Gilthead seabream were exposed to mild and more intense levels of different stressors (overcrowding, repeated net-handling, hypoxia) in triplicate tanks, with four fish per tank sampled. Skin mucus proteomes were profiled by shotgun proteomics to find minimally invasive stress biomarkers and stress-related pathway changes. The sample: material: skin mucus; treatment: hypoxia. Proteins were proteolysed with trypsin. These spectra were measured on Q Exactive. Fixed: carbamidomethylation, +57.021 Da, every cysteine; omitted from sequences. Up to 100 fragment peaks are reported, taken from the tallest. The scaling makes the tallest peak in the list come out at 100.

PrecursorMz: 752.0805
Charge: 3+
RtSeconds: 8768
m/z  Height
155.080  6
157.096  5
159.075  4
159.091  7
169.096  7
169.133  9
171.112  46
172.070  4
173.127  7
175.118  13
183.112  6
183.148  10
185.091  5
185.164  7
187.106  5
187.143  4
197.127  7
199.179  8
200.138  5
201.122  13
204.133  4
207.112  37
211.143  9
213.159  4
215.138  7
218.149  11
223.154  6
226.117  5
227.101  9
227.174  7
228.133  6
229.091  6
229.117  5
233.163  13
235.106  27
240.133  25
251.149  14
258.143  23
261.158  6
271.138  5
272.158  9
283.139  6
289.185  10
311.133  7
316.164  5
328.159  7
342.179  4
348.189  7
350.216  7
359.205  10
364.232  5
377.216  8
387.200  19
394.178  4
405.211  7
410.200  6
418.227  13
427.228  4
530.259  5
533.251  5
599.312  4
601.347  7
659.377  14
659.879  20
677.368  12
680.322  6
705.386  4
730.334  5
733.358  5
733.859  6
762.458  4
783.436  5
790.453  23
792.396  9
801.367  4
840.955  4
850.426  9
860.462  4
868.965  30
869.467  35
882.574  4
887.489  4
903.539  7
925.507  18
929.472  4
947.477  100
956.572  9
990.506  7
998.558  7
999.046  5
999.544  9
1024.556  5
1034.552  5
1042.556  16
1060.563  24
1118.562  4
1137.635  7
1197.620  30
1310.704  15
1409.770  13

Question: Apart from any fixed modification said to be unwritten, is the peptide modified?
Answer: Negative.

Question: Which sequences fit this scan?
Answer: AVSFIGNGVVIHLPGLFDEAAK, probability 99%

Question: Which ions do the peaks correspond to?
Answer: 218.149 (y2); 289.185 (y3); 418.227 (y4); 533.251 (y5); 680.322 (y6); 850.426 (y8); 947.477 (y9); 1060.563 (y10); 1197.620 (y11); 599.312 (y11 2+); 1310.704 (y12); 1409.770 (y13); 705.386 (y13 2+); 783.436 (y15 2+); 868.965 (y17 2+); 925.507 (y18 2+); 999.046 (y19 2+); 1042.556 (y20 2+); 171.112 (b2); 258.143 (b3); 405.211 (b4); 200.138 (y2-H2O); 201.122 (y2-NH3); 272.158 (y3-NH3); 929.472 (y9-H2O); 240.133 (b3-H2O); 387.200 (b4-H2O); 377.216 (a4); 155.080 (internal PG); 157.096 (internal GV); 169.096 (internal VS-H2O); 172.070 (internal GN); 183.148 (internal LP-CO); 185.164 (internal VI-CO); 187.106 (internal VS); 207.112 (internal SF-CO); 211.143 (internal LP); 213.159 (internal VI); 223.154 (internal IH-CO); 229.091 (internal GNG); 233.163 (internal FI-CO); 235.106 (internal SF); 251.149 (internal IH); 261.158 (internal FI); 271.138 (internal NGV); 328.159 (internal GNGV); 348.189 (internal SFI); 350.216 (internal VIH); 364.232 (internal IHL); 530.259 (internal PGLFD); 869.467 (y17 2+ isotope); 999.544 (y19 2+ isotope)

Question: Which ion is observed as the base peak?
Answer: The peak at m/z 947.477 comes from y9, that is, the last 9 residues (PGLFDEAAK), charge 1+.